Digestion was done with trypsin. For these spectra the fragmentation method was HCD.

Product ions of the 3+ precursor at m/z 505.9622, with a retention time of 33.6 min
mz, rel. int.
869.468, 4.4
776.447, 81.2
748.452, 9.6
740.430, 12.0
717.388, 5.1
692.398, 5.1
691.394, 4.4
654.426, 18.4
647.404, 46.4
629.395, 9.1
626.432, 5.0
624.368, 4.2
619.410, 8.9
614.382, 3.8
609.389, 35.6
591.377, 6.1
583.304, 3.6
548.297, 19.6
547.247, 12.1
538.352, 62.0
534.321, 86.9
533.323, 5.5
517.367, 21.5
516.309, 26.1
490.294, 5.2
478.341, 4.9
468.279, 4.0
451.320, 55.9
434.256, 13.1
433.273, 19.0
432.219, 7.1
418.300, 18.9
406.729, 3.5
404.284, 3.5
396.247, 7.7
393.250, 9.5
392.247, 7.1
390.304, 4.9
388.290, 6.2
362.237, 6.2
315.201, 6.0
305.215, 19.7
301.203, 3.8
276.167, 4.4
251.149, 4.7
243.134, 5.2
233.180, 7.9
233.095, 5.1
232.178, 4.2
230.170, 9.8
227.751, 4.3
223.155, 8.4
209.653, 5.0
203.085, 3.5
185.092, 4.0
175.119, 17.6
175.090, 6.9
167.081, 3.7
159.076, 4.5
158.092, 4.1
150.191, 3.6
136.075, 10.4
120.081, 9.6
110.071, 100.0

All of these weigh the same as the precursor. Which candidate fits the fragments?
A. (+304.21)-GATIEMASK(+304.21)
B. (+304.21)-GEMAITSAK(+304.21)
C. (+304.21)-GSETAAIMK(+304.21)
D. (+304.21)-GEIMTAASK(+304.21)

Select A ((+304.21)-GATIEMASK(+304.21)). How many b and y ions does each candidate match? 10 for A, 3 for B, 2 for C and 4 for D.

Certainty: 99%
Annotation: 159.076 (internal AS) | 175.090 (internal MA-CO) | 203.085 (internal MA) | 243.134 (internal IE) | 305.215 (cleaved tag) | 362.237 (b1) | 433.273 (b2) | 451.320 (y1) | 516.309 (b3-H2O) | 534.321 (b3) | 538.352 (y2) | 591.377 (y3-H2O) | 609.389 (y3) | 619.410 (a4) | 629.395 (b4-H2O) | 647.404 (b4) | 740.430 (y4) | 748.452 (a5) | 776.447 (b5) | 869.468 (y5)